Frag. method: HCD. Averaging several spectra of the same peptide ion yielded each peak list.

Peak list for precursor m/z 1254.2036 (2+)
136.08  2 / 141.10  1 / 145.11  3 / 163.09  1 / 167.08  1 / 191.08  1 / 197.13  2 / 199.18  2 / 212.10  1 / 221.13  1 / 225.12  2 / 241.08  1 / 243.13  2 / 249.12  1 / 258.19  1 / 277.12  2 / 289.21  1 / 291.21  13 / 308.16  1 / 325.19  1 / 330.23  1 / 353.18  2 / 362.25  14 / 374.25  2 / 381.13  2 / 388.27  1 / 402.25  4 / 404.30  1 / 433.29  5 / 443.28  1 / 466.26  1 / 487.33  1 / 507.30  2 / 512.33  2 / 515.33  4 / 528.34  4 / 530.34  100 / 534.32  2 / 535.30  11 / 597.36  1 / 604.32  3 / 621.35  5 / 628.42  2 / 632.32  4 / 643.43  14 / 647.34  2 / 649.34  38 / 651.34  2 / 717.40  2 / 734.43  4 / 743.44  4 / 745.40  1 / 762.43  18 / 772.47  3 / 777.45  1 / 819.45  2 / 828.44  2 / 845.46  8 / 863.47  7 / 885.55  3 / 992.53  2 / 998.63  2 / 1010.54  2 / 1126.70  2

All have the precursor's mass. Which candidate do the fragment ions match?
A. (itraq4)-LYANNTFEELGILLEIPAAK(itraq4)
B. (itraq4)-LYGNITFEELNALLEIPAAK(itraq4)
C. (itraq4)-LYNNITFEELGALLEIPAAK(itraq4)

C fits best. Matched b and y ion counts: 9 for A, 9 for B and 15 for C.

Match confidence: 99%
Matched peaks: imm Y 136.08, tag ion 145.11, internal TF-CO 221.13, internal EL-H2O 225.12, internal EL 243.13, internal TF 249.12, b1 258.19, internal FE 277.12, y1 291.21, y2 362.25, y3 433.29, a3 507.30, y4-H2O 512.33, y4 530.34, b3 535.30, a4 621.35, b4-NH3 632.32, y5 643.43, b4 649.34, a5 734.43, b5-NH3 745.40, b5 762.43, y6 772.47, b6-H2O 845.46, b6 863.47, y7 885.55, b7-H2O 992.53, y8 998.63, b7 1010.54, y10 1126.70